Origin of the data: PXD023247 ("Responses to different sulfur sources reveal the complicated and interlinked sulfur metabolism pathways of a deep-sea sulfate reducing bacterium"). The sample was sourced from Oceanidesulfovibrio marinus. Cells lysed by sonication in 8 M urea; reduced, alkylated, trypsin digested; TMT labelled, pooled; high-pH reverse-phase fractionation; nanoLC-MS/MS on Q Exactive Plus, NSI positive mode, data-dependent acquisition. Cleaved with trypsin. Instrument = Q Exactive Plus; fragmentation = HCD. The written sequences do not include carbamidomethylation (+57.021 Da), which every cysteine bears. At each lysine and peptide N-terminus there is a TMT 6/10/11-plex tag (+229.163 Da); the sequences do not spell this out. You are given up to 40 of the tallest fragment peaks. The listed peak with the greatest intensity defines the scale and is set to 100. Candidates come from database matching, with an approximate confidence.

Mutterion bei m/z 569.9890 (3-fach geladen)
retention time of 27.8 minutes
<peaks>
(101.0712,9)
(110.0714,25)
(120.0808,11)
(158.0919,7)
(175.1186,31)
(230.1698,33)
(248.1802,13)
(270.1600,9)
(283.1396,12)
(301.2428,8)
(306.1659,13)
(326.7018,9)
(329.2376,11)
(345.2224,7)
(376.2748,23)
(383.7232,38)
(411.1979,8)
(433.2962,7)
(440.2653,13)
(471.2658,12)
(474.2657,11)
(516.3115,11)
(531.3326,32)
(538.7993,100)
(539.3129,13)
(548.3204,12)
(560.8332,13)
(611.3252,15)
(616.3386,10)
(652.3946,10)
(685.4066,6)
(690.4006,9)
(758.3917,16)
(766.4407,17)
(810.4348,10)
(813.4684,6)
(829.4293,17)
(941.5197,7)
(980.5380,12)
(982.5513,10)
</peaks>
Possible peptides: {"HTALNIAFHEVAR": "confident"}
Mods: only the fixed ones
Molecular formula: C74[13C]4H123N22[15N]O20
Theoretical neutral mass: 1706.9419 Da
Explained intensity: 46%
Species: Oceanidesulfovibrio marinus
Order not shown by the fragments: H1-A3, V11-A12
Annotated peaks: {"175.1186": "y1", "345.2224": "y3", "474.2657": "y4", "611.3252": "y5", "306.1659": "y5++", "758.3917": "y6", "829.4293": "y7", "539.3129": "b3", "270.1600": "b3++", "652.3946": "b4", "326.7018": "b4++", "766.4407": "b5", "383.7232": "b5++", "440.2653": "b6++", "158.0919": "y1-NH3", "110.0714": "imm. H", "120.0808": "imm. F", "230.1698": "whole tag"}